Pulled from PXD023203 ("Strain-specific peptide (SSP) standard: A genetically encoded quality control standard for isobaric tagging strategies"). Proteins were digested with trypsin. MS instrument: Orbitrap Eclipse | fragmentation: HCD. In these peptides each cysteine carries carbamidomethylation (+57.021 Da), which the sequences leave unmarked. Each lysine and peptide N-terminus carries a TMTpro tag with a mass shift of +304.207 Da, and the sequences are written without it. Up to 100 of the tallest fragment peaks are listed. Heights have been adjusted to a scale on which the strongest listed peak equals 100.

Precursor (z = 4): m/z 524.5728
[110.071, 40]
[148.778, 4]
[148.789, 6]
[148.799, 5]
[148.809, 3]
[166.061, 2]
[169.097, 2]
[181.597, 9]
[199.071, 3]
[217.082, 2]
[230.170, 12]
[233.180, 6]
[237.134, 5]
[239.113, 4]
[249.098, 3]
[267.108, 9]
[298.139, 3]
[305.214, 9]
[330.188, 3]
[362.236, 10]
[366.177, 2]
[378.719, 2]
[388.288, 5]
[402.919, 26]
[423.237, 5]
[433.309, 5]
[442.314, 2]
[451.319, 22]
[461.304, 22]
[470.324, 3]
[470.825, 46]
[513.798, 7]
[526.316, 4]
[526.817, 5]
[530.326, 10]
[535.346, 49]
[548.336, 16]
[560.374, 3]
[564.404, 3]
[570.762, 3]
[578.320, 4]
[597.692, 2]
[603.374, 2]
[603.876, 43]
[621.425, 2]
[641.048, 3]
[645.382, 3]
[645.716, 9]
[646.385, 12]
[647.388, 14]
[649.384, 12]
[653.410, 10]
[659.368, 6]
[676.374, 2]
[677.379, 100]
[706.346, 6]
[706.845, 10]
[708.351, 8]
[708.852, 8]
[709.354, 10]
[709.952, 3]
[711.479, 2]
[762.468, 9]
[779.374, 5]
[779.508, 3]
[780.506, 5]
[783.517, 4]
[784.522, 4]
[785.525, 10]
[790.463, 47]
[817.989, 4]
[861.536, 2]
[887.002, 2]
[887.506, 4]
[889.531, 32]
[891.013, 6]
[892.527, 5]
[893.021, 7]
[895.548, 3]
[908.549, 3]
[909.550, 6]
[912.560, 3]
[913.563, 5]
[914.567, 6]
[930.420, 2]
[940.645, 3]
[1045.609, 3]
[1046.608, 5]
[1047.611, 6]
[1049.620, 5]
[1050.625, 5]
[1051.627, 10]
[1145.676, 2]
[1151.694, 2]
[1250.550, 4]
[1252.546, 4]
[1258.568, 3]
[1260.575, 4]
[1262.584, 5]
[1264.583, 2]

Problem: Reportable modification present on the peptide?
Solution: None to report.

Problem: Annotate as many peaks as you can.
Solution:
110.071,imm H
199.071,internal-SE-H2O
217.082,internal-SE
237.134,internal-VH
239.113,internal-HE-CO
249.098,internal-HE-H2O
267.108,internal-HE
305.214,cleaved tag
362.236,b1
366.177,internal-VHE
402.919,y5³⁺
433.309,a2
442.314,y2²⁺
451.319,y1
461.304,b2
470.825,y3²⁺
513.798,b7²⁺
530.326,b3-H2O
535.346,y4²⁺
548.336,b3
578.320,b8²⁺
603.876,y5²⁺
649.384,a4
653.410,y6²⁺
659.368,b4-H2O
677.379,b4
709.952,y7²⁺
762.468,a5
790.463,b5
817.989,y9²⁺
861.536,a6
889.531,b6
940.645,y3

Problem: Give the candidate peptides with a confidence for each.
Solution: {"GVSEIVHEGKK": "very strong"}

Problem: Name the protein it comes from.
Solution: Fatty acid-binding protein, liver (Fabp1, P12710), residues 37 to 47.

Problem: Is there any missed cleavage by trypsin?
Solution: The chain stayed uncut after K10, which makes 1.

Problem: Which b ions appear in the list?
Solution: b1, b2, b3, b4, b5, b6, b7 and b8.

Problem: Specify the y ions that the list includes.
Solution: y1, y2, y3, y4, y5, y6, y7 and y9.